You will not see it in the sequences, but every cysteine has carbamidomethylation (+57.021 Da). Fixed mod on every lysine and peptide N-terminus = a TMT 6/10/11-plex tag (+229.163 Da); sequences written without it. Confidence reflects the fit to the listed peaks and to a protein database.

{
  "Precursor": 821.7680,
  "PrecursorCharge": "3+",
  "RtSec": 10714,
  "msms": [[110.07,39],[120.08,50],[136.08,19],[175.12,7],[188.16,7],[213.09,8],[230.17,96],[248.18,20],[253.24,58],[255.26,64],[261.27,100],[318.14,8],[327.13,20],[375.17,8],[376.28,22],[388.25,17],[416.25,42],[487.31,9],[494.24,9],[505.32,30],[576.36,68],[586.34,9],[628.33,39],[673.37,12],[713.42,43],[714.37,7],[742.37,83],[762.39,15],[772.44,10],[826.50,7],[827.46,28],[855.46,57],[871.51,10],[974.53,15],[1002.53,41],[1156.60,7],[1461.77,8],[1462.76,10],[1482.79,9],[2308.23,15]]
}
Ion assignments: y1 +K 376.28, y2 +E 505.32, y3 +A 576.36, y4 +H 713.42, y5 +L 826.50, y11 1461.77, b1 +W 416.25, b3 +PD 628.33, b4 +N 742.37, b5 +I 855.46, b6 +F 1002.53, b8 +PG 1156.60, y2-H2O 487.31, a1 388.25, a5 827.46, a6 974.53, int PD 213.09, int PGY 318.14, int PDN 327.13, int PGYG 375.17, H immonium 110.07, F immonium 120.08, Y immonium 136.08, tag ion 230.17
Likeliest peptide: WPDNIFPGYGFNLHAEK
Estimated confidence: almost certain
Competing matches: none found
PTMs: only the fixed ones | Chemical formula: C112[13C]8H169N25[15N]2O29 | Bond coverage: 11 of 16 | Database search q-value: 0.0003 | Taxon: Mytilus galloprovincialis

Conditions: Species of origin: Mytilus galloprovincialis. Experimental condition: run type: fraction series; material: gills; mixed conditions: control, solvent control (acetone) and TDCPP 10 µg/L at 7 and 28 days; extract: high pH reversed-phase peptide fraction; fraction: fraction 8. Digestion protease: trypsin. What were the spectra measured on? LTQ Orbitrap Elite.